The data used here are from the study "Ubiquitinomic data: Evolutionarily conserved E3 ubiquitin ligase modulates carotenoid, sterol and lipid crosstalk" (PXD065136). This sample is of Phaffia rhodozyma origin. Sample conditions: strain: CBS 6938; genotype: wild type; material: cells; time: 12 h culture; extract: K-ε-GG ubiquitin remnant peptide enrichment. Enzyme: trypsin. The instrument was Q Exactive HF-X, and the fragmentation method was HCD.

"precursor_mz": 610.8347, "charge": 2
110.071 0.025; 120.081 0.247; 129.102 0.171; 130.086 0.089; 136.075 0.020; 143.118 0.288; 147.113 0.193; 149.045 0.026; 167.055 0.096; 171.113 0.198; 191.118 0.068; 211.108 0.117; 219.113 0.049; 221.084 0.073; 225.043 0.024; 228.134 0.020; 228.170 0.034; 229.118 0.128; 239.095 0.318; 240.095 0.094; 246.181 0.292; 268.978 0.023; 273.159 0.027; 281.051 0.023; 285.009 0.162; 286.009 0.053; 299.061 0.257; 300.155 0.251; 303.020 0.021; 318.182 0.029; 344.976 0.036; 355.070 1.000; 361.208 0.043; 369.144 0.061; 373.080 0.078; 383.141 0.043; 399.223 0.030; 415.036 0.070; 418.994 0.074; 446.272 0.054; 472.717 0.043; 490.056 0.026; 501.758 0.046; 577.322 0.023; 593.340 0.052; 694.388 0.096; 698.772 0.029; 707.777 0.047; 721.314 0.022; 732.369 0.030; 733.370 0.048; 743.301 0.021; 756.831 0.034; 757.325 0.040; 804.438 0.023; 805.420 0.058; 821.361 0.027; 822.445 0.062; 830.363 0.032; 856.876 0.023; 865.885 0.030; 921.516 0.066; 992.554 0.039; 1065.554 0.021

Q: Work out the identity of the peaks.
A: 120.08 is imm F, 129.10 is y1-H2O, 130.09 is y1-NH3, 147.11 is y1, 211.11 is b2-H2O, 229.12 is b2, 300.16 is b3, 399.22 is b4, 446.27 is y3, 593.34 is y4, 694.39 is y5, 804.44 is y6-H2O, 805.42 is y6-NH3, 822.45 is y6, 921.52 is y7, 992.55 is y8

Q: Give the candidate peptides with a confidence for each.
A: (ac)-SVAVQTFGK(gg)K
Probability correct: 99%
Other possibilities: none close

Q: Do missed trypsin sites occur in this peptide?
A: Count: 0.